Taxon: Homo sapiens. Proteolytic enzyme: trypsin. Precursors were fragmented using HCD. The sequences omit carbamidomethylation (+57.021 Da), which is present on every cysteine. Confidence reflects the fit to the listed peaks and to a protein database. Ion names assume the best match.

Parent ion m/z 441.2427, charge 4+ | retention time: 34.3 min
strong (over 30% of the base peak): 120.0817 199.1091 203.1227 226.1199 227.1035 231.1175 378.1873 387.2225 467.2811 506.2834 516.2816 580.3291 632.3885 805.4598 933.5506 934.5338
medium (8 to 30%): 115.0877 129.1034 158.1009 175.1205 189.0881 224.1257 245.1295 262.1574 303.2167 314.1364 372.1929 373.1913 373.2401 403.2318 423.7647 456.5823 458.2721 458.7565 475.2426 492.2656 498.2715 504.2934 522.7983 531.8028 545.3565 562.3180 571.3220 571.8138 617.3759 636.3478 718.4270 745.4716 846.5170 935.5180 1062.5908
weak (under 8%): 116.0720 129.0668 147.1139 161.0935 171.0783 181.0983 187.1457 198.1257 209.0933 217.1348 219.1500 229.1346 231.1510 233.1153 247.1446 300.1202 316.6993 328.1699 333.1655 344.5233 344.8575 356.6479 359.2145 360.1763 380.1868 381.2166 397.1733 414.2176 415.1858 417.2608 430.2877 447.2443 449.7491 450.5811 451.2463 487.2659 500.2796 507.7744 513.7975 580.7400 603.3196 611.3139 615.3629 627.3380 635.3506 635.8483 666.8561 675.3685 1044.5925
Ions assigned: y(1) +K 147.11, y(2) +R 303.22, y(4) +NK 545.36, y(5) +S 632.39, y(5)^2+ 316.70, y(6) +L 745.47, y(6)^2+ 373.24, y(7) +T 846.52, y(7)^2+ 423.76, y(8) +S 933.55, y(8)^2+ 467.28, y(9) +E 1062.59, y(9)^2+ 531.80, y(10)^2+ +P 580.33, y(10)^3+ 387.22, b(2) +MV 231.12, b(3) +F 378.19, b(4) +P 475.24, y(1)-H2O 129.10, y(5)-NH3 615.36, y(8)-H2O^2+ 458.27, y(9)-H2O 1044.59, y(9)-H2O^2+ 522.80, y(10)-H2O^2+ 571.32, y(10)-NH3^2+ 571.81, y(11)-H2O^2+ 635.35, y(11)-NH3^2+ 635.85, b(3)-H2O 360.18, a(2) 203.12, a(4) 447.24, int(ST-CO) 161.09, int(ST-H2O) 171.08, int(ST) 189.09, int(PQ-CO) 198.13, int(PE-CO) 199.11, int(PE-H2O) 209.09, int(FP-CO) 217.13, int(VF-CO) 219.15, int(PQ) 226.12, int(PE) 227.10, int(FP) 245.13, int(VF) 247.14, int(PES) 314.14, int(FPQ) 373.19, int(PEST) 415.19, imm(F) 120.08
Call: MVFPQPESTLSNKRK
Confidence in the match: 0.99
Chemical formula: C77H128N22O23S
Precursor mass error: +9.8 ppm
Bond coverage: 12 of 14
From protein: PHD finger protein 20-like protein 1 (PHF20L1, A8MW92)
Location: 250-264
Organism: Homo sapiens
Measured neutral mass: 1760.942 Da